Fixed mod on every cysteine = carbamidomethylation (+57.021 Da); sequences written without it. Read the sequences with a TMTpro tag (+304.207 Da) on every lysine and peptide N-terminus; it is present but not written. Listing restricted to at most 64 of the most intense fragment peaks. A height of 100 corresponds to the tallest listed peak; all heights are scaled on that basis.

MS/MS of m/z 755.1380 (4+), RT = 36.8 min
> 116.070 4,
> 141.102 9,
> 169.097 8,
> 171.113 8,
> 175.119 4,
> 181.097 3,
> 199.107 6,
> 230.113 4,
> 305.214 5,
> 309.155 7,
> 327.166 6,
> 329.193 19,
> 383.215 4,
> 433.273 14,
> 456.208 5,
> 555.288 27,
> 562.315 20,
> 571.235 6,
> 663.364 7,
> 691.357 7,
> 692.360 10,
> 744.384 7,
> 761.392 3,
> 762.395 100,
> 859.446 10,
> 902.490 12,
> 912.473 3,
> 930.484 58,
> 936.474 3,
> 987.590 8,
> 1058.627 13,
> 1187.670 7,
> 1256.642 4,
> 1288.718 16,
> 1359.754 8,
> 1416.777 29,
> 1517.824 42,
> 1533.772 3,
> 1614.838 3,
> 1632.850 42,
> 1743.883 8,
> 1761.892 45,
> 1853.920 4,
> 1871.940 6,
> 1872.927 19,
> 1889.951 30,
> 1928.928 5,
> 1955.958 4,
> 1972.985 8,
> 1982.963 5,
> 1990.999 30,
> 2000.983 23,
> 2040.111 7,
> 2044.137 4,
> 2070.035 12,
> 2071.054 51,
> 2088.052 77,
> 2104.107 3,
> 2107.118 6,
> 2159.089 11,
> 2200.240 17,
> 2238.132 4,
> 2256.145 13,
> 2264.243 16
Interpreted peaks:
141.102 → internal-AP-CO
169.097 → internal-AP
171.113 → internal-PT-CO
175.119 → y1
181.097 → internal-PT-H2O
199.107 → internal-PT
230.113 → internal-TQ
305.214 → whole tag
309.155 → internal-PTQ-H2O
327.166 → internal-PTQ
329.193 → y3
433.273 → b1
456.208 → internal-PTQE
555.288 → y5
562.315 → b2
571.235 → internal-PTQED
663.364 → a3
691.357 → b3
744.384 → b4-H2O
762.395 → b4
859.446 → b5
902.490 → a6
912.473 → b6-H2O
930.484 → b6
936.474 → y15-H2O(2+)
987.590 → y6
1058.627 → y7
1187.670 → y8
1256.642 → b9
1288.718 → y9
1359.754 → y10
1416.777 → y11
1517.824 → y12
1614.838 → y13-H2O
1632.850 → y13
1743.883 → y14-H2O
1761.892 → y14
1871.940 → y15-H2O
1872.927 → y15-NH3
1889.951 → y15
1972.985 → y16-H2O
1990.999 → y16
2070.035 → y17-H2O
2088.052 → y17
2159.089 → y18
2238.132 → y19-H2O
2256.145 → y19
Peptide: QEEAPAPTQEDTGATEAKPEPGR (prob. 99%)
PTMs: only the fixed ones; Molecular formula: C115[13C]14H207N31[15N]4O47; Precursor mass error: -0.2 ppm; Matched intensity: 82%; Backbone bonds with an ion: 20 of 22; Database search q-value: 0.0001; Order taken from the database: P19-E20, P21-G22

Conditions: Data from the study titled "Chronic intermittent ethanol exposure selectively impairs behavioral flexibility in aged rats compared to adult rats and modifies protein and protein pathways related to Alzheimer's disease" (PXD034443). The specimen is from Rattus norvegicus. Sample details: material: hippocampus; time: aged (70 weeks old at start); tmt mix: ethanol gavage and water gavage rats; fraction: 3. enzyme=trypsin. The data come from Q Exactive HF.